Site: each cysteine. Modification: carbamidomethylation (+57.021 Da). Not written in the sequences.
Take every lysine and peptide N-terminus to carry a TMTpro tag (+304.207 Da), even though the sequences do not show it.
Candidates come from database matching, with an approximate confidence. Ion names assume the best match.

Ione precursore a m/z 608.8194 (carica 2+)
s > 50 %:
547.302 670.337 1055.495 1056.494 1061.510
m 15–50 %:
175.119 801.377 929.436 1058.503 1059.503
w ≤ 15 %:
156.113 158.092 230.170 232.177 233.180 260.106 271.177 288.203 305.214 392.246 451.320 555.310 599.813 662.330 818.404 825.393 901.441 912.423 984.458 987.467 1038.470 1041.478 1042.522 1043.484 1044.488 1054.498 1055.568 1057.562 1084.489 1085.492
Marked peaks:
547.302  y4
670.337  b3
175.119  y1
929.436  b5
801.377  b4
158.092  y1-NH3
271.177  y2-NH3
1042.522  b6
392.246  b1
825.393  y6
599.813  p-H2O++
901.441  a5
260.106  internal MQ
288.203  y2
555.310  b2
662.330  y5
305.214  intact tag
Call: SYDMQLR
ID confidence: almost certain, 99%
Error: -0.0 ppm
Matched intensity: 41%
Cleavages seen: 6 of 6
Species: Mus musculus
Precursor neutral mass: 1215.624 Da
Specificity: one end was not made by the enzyme

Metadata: Taxon: Mus musculus. Recorded for this sample: extract: streptavidin-enriched biotinylated proteins; fraction: fraction 5. Digestion enzyme: trypsin. Fragmentation was carried out by HCD.